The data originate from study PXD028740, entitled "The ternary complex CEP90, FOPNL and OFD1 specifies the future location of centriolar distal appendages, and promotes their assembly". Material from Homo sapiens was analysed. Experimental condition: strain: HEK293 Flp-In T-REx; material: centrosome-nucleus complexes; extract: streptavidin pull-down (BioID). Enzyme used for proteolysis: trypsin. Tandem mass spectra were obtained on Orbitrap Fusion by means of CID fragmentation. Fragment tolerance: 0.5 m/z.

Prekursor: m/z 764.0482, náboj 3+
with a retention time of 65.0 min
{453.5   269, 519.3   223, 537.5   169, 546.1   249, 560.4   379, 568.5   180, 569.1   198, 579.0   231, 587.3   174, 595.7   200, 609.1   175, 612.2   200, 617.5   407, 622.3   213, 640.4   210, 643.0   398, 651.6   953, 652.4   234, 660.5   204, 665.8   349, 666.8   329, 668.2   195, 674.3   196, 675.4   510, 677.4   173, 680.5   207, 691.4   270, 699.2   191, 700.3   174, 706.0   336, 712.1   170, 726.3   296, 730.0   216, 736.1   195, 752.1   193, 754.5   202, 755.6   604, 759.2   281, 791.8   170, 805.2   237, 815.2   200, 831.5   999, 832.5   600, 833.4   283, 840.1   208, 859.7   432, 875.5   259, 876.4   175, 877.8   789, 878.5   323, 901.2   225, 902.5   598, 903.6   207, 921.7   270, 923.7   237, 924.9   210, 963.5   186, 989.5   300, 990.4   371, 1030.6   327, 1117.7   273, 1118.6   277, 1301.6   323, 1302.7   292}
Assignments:
ion	m/z
b5-H2O	519.3
b12^2	587.3
y13^2	651.6
b7-NH3	674.3
y6	675.4
b7	691.4
b16^2	759.2
y8	831.5
y8 isotope	832.5
b9	875.5
b9 isotope	876.4
y18^2	877.8
y9	902.5
y9 isotope	903.6
b10	989.5
y10	1030.6
y11	1117.7
y13	1301.6
y13 isotope	1302.7
Rank 1: YAQSSPGALNPSSQAGVESQALK
Assignment confidence: 0.90
Also possible: nothing close
Modified residues: none; Formula: C97H156N28O36; Calculated monoisotopic mass: 2289.1237 Da; Precursor error: -0.4 ppm; Backbone bonds with an ion: 10 of 22; Protein match: Zinc finger protein 609 (ZNF609, O15014); Protein positions: 903-925; Residues whose order the peaks leave open: Y1-S5, P6-G7, A8-L9, P11-S12, E18-K23